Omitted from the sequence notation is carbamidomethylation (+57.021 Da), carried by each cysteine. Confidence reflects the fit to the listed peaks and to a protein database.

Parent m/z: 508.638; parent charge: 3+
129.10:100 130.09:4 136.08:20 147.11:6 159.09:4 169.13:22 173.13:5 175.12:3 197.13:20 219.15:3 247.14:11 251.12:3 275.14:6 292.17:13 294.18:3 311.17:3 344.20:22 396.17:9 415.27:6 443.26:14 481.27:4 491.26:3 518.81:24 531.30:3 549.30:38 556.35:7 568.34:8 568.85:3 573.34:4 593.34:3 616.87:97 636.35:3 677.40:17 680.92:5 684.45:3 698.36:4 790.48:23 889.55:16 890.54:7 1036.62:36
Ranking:
#1 YKPVFVLKPASFK - 99%
Mods: none | Monoisotopic mass: 1522.8912 Da | Bonds covered: 10 of 12 | Species: Mus musculus | Specificity: one end was not made by the enzyme | Residues the ladder does not order: P9-S11
Matched peaks: 129.10 = y1-H2O, 130.09 = y1-NH3, 136.08 = imm. Y, 147.11 = y1, 169.13 = internal PV-CO, 197.13 = internal PV, 219.15 = internal VF-CO, 247.14 = internal VF, 275.14 = b2-NH3, 292.17 = b2, 294.18 = y2, 344.20 = internal PVF, 443.26 = internal PVFV, 518.81 = y9(2+), 531.30 = y5-H2O, 549.30 = y5, 556.35 = internal PVFVL, 568.34 = y10(2+), 616.87 = y11(2+), 677.40 = y6, 680.92 = y12(2+), 684.45 = internal PVFVLK, 790.48 = y7, 889.55 = y8, 1036.62 = y9

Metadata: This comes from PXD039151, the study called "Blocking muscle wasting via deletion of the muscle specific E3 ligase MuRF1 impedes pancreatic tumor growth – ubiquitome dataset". Organism: Mus musculus. Tibialis anterior muscles pooled per group (3-6 mice), proteins extracted and trypsin digested, diGly (K-ε-GG) peptides enriched with the PTMScan Ubiquitin Remnant Motif kit, LC-MS/MS on Orbitrap Fusion Lumos. Peptides were produced with trypsin as the protease. Instrument: Orbitrap Fusion Lumos; fragmentation: HCD.